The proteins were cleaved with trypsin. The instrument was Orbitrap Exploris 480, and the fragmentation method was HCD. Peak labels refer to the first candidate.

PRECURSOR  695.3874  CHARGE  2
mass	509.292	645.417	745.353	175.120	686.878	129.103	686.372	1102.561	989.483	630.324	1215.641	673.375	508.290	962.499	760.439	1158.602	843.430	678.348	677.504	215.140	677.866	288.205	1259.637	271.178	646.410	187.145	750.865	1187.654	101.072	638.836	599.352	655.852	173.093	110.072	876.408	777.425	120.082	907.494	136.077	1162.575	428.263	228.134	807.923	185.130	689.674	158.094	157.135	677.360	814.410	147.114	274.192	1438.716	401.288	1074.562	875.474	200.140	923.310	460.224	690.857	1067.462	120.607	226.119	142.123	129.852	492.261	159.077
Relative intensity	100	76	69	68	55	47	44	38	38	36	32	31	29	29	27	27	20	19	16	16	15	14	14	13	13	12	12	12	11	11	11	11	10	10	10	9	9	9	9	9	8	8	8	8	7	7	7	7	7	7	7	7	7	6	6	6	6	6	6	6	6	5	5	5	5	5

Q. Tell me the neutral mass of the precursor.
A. From (m/z − 1.00728) × 2 we get 1388.760 Da.

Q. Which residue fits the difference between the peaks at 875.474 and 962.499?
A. Gap of 87.025 observed, consistent with residue mass 87.032 for serine (S).

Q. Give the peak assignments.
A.
- y1, 175.120
- y2, 288.205
- y3, 401.288
- y5, 645.417
- y6, 760.439
- y7, 875.474
- y8, 962.499
- y11 2+, 638.836
- b2, 215.140
- b4, 428.263
- b6, 630.324
- b7, 745.353
- b9, 989.483
- b10, 1102.561
- b11, 1215.641
- y1-NH3, 158.094
- y2-NH3, 271.178
- y10-NH3, 1158.602
- y11-NH3, 1259.637
- a2, 187.145
- a10, 1074.562
- a11, 1187.654
- precursor-H2O 2+, 686.372
- precursor-NH3 2+, 686.878
- internal TG, 159.077

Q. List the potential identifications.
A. ITGRSDDMLIIR
Posterior probability: 90%
Also possible: -

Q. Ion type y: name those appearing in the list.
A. y1, y2, y3, y5, y6, y7, y8 and y11.

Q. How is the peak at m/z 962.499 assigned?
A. Ion: y8. m/z: 962.499. Corresponds to the last 8 residues (SDDMLIIR), charge 1+.